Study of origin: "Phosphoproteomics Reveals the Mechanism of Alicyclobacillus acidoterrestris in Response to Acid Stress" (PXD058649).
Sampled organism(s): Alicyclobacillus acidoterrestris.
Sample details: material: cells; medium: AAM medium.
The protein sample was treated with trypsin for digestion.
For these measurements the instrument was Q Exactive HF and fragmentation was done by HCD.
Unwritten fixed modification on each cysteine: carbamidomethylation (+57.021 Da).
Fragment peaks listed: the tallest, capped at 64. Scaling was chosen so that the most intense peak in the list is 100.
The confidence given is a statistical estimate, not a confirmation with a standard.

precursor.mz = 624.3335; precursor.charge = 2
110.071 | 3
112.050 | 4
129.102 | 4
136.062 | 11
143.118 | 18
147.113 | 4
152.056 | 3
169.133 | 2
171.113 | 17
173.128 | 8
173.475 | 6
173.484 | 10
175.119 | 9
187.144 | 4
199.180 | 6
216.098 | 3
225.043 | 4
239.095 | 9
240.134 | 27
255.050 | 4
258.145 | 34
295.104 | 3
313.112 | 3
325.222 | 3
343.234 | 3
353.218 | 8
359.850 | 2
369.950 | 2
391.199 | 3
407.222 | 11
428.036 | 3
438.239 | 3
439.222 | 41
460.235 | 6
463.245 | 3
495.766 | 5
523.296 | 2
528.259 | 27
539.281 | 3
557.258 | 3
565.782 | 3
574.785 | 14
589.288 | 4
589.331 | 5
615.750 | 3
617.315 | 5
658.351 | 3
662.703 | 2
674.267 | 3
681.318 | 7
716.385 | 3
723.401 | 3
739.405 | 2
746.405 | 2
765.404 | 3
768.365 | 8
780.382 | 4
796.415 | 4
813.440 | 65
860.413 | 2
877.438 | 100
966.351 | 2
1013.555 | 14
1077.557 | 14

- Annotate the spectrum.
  {"143.118": "a2", "171.113": "b2", "175.119": "y1", "240.134": "b3-H2O", "258.145": "b3", "353.218": "b4-H2O", "407.222": "y7-CH4SO^2", "439.222": "y7^2", "463.245": "y3", "495.766": "y8^2", "539.281": "y9^2", "617.315": "y5-CH4SO", "681.318": "y5", "716.385": "y6-CH4SO", "780.382": "y6", "813.440": "y7-CH4SO", "860.413": "y7-NH3", "877.438": "y7", "1013.555": "y9-CH4SO", "1077.557": "y9"}

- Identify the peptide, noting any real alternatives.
  #1 AVSIPVM(+15.99)AKCR (confidence 99%)

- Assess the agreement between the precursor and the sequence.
  Calculation gives m/z 624.3336, hence an error of -0.1 ppm.

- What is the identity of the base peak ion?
  What appears at m/z 877.438 is y7, namely the last 7 residues (PVMAKCR), charge 1+.